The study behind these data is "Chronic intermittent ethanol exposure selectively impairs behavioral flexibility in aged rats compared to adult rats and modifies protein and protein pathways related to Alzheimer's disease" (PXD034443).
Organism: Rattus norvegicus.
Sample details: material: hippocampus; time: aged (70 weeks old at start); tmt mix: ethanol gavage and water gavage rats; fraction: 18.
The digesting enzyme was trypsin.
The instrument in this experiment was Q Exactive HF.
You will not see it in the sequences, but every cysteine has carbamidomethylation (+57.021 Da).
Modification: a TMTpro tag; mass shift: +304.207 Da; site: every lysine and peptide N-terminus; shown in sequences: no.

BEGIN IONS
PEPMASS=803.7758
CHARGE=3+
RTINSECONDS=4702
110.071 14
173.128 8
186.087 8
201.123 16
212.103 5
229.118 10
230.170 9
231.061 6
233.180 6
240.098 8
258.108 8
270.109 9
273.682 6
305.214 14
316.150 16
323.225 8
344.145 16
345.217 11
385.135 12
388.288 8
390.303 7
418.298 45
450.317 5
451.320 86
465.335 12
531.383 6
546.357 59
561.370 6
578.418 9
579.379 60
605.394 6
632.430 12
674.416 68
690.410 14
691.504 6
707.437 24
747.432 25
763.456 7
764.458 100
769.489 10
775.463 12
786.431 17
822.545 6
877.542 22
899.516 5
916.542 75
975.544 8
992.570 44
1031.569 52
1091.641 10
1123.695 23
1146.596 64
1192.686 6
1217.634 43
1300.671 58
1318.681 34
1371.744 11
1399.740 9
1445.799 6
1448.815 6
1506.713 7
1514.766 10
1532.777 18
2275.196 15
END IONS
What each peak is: 451.32 = y1, 579.38 = y2, 707.44 = y3, 764.46 = y4, 877.54 = y5, 992.57 = y6, 1091.64 = y7, 1192.69 = y8, 418.30 = b1, 546.36 = b2, 674.42 = b3, 916.54 = b5, 1031.57 = b6, 1146.60 = b7, 1217.63 = b8, 1318.68 = b9, 1532.78 = b11, 561.37 = y2-H2O, 690.41 = y3-NH3, 747.43 = y4-NH3, 975.54 = y6-NH3, 786.43 = b4-NH3, 899.52 = b5-NH3, 1300.67 = b9-H2O, 1399.74 = b10-H2O, 1514.77 = b11-H2O, 390.30 = a1, 173.13 = internal-TV-CO, 186.09 = internal-GQ, 201.12 = internal-TV, 229.12 = internal-LD, 231.06 = internal-DD, 240.10 = internal-QE-H2O, 258.11 = internal-QE, 316.15 = internal-TVD, 344.15 = internal-LDD, 305.21 = whole tag
Best match: LQQELDDATVDLGQQK - very high, 99%
Calculated monoisotopic mass: 2408.3044 Da | Explained intensity: 81% | Bonds covered: 14 of 15 | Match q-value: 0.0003 | Protein: Myosin heavy chain 14 (Myh14, A0A8I6A9A3) | Location: 1487-1502